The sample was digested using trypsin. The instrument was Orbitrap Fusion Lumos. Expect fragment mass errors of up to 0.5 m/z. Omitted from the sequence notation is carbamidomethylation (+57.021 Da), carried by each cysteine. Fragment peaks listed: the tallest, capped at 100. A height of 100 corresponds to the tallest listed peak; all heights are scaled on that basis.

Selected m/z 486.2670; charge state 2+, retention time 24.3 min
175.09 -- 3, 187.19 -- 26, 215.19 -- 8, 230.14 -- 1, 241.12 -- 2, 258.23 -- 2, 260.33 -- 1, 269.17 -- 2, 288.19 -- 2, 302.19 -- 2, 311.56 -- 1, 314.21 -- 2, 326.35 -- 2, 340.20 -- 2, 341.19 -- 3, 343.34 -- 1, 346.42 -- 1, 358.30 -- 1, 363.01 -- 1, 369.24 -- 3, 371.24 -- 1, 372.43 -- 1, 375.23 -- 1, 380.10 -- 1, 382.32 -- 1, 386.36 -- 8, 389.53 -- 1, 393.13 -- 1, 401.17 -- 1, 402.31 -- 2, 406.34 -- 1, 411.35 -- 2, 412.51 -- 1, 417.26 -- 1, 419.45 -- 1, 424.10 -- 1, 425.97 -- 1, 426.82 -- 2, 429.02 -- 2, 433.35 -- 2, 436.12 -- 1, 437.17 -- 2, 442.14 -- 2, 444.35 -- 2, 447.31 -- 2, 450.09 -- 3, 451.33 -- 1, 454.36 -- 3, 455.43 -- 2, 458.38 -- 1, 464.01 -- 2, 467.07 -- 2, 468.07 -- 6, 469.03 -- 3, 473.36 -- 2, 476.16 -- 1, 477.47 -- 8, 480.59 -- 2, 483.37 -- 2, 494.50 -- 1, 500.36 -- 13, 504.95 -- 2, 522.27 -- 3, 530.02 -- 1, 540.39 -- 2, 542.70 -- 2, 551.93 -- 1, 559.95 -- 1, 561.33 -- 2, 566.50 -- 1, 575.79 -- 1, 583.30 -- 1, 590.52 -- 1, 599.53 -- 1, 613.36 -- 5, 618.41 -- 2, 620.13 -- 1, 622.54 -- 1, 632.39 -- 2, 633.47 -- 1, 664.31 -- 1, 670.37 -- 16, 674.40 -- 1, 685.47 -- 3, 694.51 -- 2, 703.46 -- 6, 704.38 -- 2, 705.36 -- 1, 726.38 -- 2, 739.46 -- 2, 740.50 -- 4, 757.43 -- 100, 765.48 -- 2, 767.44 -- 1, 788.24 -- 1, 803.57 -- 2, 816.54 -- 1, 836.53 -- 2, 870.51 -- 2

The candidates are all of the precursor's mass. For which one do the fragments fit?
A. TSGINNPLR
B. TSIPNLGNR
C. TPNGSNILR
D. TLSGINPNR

Option D. Ion matches (b and y): 7 for A, 7 for B, 6 for C and 10 for D.

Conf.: very high, 99%
Peak labels:
175.09  y1
187.19  a2
215.19  b2
341.19  b4-H2O
369.24  y3-NH3
386.36  y3
444.35  a5
454.36  b5-H2O
477.47  prec-H2O^2
483.37  y4-NH3
500.36  y4
613.36  y5
670.37  y6
740.50  y7-NH3
757.43  y7